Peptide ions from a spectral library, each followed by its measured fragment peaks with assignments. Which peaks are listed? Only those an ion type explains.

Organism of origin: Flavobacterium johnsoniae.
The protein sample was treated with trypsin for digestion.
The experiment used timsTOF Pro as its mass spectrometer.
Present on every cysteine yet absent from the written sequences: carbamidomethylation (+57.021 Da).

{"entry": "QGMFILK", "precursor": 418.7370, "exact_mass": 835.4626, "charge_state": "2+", "mz_array": [260.195, 279.118, 299.120, 300.099, 336.139, 373.283, 409.732, 446.187, 447.167, 520.355, 559.264, 651.389, 708.421], "intensity_array": [83, 16, 22, 54, 34, 18, 22, 75, 15, 50, 100, 45, 46], "annotation": ["y2", "int. MF", "b3-18", "b3-17", "int. GMF", "y3", "precursor-18^2", "b4-18", "b4-17", "y4", "b5-18", "y5", "y6"]}
Confidence in the match: confident

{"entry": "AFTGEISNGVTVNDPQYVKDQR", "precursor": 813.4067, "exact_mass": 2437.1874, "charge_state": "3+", "mz_array": [300.153, 303.177, 359.169, 506.224, 591.315, 619.304, 623.300, 645.362, 706.336, 789.724, 808.438, 877.403, 966.989, 1031.518, 1033.540, 1462.736, 1618.820, 1732.862, 1819.896, 2119.042, 2220.087, 2438.197], "intensity_array": [5, 17, 4, 35, 6, 17, 5, 4, 7, 4, 4, 4, 16, 10, 17, 30, 27, 11, 69, 37, 100, 60], "annotation": ["int. GEI", "y2", "b4-18", "b5", "a6", "b6", "y10-17^2", "y5", "b7", "y21^3", "y6", "b9", "y17^2", "y18^2", "y8", "y12", "y14", "y15", "y16", "y19", "y20", "precursor"]}
Confidence in the match: confident